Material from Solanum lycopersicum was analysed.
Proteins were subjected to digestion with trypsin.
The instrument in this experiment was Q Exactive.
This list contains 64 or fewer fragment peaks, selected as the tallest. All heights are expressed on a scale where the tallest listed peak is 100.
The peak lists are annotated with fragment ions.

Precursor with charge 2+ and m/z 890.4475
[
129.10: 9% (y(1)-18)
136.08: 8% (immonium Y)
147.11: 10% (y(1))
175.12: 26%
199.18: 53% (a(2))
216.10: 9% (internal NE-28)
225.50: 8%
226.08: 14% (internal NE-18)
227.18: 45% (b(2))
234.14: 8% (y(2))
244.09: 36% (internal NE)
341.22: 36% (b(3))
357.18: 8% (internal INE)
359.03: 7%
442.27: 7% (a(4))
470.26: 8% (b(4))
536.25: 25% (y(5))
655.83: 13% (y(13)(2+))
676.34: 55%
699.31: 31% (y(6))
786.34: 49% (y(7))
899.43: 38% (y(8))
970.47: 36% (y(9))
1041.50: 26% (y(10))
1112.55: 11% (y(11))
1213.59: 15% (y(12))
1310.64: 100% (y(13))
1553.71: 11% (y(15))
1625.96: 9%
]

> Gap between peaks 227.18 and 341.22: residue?
Measured gap 114.04 versus residue mass 114.04: a match to asparagine (N).

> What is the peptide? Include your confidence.
#1 IINEPTAAALSYGMNSK | very high

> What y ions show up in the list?
y1, y2, y5, y6, y7, y8, y9, y10, y11, y12, y13 and y15.

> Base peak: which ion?
The annotation at m/z 1310.64 is y(13), which stands for the last 13 residues (PTAAALSYGMNSK), charge 1+.